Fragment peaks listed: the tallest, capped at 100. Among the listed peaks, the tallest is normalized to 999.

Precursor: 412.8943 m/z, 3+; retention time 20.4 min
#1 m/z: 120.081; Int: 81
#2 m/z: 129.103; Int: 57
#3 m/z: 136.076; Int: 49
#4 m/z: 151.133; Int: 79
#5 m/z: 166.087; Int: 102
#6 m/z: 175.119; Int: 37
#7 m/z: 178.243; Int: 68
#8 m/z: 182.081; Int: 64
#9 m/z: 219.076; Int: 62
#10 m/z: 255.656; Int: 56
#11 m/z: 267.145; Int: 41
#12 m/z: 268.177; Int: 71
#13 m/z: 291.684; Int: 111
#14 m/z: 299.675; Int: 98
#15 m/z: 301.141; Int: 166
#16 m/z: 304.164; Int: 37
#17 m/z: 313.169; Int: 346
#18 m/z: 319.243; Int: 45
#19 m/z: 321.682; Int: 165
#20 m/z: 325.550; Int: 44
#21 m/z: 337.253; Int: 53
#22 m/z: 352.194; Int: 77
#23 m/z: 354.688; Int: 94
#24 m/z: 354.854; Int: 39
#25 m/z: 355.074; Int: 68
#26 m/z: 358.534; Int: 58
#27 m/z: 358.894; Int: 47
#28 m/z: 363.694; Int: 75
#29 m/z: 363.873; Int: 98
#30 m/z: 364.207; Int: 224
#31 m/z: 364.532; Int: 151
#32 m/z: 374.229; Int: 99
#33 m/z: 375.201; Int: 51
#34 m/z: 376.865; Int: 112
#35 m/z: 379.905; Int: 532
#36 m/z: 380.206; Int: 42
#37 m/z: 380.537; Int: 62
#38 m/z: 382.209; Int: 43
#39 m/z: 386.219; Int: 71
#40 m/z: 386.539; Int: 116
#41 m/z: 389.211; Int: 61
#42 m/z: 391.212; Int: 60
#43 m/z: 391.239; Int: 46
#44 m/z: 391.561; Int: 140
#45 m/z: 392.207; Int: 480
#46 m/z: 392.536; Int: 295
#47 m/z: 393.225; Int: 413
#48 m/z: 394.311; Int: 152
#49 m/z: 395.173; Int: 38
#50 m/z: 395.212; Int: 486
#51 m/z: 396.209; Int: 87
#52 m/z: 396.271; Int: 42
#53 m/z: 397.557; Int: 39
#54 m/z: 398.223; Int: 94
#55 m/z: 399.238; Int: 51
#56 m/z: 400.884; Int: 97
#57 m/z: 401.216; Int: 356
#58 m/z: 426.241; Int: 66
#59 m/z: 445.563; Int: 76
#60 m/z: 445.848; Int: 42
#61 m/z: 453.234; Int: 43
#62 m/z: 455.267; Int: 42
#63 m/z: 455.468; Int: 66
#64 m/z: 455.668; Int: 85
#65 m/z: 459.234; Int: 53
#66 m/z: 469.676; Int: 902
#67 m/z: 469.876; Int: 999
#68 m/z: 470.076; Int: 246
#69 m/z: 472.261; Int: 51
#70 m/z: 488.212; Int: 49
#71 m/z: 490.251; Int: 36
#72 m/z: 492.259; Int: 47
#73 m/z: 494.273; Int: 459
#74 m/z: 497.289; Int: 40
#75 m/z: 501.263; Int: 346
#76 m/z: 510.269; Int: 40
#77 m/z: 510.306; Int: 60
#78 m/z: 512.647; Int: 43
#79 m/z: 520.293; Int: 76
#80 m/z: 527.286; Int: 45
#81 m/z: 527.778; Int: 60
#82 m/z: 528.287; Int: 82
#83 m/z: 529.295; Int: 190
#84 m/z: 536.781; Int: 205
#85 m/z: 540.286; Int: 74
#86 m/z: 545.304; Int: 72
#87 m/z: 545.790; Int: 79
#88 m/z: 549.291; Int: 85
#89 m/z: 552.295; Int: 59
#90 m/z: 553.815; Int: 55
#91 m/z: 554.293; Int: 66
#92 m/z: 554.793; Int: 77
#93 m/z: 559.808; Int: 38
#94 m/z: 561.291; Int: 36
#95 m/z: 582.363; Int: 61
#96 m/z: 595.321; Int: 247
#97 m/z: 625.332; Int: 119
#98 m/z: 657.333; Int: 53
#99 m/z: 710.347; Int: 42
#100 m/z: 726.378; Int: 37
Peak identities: y1 +F = 166.087, y3 +AR = 393.225, y4 +T = 494.273, y5 +T = 595.321, y6 +D = 710.347, y9^2+ +RLE = 554.793, b5^2+ = 321.682, y9-H2O^2+ = 545.790, b2-NH3 = 268.177, b4-NH3 = 510.306, b4-NH3^2+ = 255.656, b5-NH3 = 625.332, b5-NH3^2+ = 313.169, b6-NH3 = 726.378, b6-NH3^2+ = 363.694, int. RLE = 399.238, imm F = 120.081
Candidate: KRLEDTTARF
Assignment confidence: high
PTMs: none
Elemental formula: C53H89N17O17
Theoretical neutral mass: 1235.6622 Da
Error: -0.9 ppm
From protein: Protein AF-10 (MLLT10, P55197)
Protein's organism: Homo sapiens
Measured neutral mass: 1235.661 Da
Order not fixed by the main ion series: R2-E4, A8-R9

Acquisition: Source organism: Homo sapiens. Recorded for this sample: material: CD34-enriched hematopoietic progenitor cells from mobilized blood; clinical group: benign (no hematological malignancy); extract: HLA class I peptides (W6/32 immunoaffinity); method: nano-LC-MS/MS, Orbitrap Fusion Lumos, CID, positive. The workflow contained no protease digestion step. Peptide fragmentation: CID.